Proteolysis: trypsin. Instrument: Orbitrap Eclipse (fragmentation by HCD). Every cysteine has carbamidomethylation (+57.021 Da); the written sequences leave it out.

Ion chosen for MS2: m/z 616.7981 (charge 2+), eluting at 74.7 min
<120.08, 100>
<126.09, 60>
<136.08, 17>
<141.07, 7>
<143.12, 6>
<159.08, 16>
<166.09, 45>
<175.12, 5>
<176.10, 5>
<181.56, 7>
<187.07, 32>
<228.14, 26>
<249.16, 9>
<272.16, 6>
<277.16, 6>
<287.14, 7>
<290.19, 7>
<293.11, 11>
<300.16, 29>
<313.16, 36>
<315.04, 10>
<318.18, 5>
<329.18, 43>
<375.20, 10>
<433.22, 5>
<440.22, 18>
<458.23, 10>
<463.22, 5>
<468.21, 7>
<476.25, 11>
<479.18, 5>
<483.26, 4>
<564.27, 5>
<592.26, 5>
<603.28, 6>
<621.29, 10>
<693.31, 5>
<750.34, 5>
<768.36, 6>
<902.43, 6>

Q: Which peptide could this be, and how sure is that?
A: GEIYETGK[Acetyl]FF
Estimated confidence: 99%

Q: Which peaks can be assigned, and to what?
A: 120.08 = imm. F | 126.09 = imm. K(ac)-NH3 | 136.08 = imm. Y | 143.12 = imm. K(ac) | 159.08 = a(2) | 166.09 = y(1) | 187.07 = b(2) | 228.14 = int GK[Acetyl] | 249.16 = int IY-CO | 272.16 = a(3) | 277.16 = int IY | 290.19 = int K[Acetyl]F-CO | 293.11 = int YE | 300.16 = b(3) | 313.16 = y(2) | 318.18 = int K[Acetyl]F | 329.18 = int TGK[Acetyl] | 375.20 = int GK[Acetyl]F | 458.23 = int ETGK[Acetyl] | 463.22 = b(4) | 476.25 = int TGK[Acetyl]F | 483.26 = y(3) | 564.27 = a(5) | 592.26 = b(5) | 693.31 = b(6) | 902.43 = b(8)-H2O

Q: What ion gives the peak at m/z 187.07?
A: m/z 187.07 represents b(2), namely the first 2 residues (GE), charge 1+.

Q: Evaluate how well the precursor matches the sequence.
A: Error +4.5 ppm vs. calculated m/z 616.7953.